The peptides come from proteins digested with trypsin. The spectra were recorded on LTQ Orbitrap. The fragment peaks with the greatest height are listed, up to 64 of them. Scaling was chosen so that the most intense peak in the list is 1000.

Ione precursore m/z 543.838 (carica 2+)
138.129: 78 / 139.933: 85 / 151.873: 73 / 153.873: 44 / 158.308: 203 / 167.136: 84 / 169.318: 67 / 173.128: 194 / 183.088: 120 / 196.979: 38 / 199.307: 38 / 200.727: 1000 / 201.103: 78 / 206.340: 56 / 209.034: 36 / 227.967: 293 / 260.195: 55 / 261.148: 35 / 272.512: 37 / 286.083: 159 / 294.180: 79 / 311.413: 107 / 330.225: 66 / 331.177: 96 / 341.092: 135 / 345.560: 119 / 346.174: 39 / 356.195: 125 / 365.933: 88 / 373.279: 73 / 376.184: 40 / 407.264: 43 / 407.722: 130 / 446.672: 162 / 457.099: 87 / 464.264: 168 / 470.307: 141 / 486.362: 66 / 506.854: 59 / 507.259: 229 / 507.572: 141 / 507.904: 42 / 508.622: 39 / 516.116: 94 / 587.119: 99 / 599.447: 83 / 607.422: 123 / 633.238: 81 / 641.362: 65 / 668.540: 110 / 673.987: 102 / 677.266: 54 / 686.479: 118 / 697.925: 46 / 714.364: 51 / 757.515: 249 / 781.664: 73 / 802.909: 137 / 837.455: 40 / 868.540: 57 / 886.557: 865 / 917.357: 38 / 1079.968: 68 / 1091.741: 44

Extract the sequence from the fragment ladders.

Neutral mass 1085.661 Da (precursor m/z 543.838, 2+).

y series read C-terminus first; origin at water plus a proton (19.018):
y2 260.195: +241.177 = a gap that fits K + L/I (order open)
y3 373.279: +113.084 = L/I
y4 486.362: +113.083 = L/I
y5 599.447: +113.085 = L/I
y6 686.479: +87.032 = S
y7 757.515: +71.036 = A
y8 886.557: +129.042 = E
What remains between the final y ion and the whole peptide (MH+)? 200.11 = a gap that fits L/I + S, or T + V (order open)

From these steps alone: [gap 200.11]EASLLL[gap 241.177]. L is written for L/I.

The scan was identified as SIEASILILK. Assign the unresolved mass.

200.11: SI, 200.116 by calculation
241.177: LK, 241.179 by calculation
Peptide mass: 1085.670 Da (calculated).

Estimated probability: 99%
Labelled peaks: a2 (173.128), y2 (260.195), y3 (373.279), y4 (486.362), y5 (599.447), y6 (686.479), y7 (757.515), y8-H2O (868.540), y8 (886.557)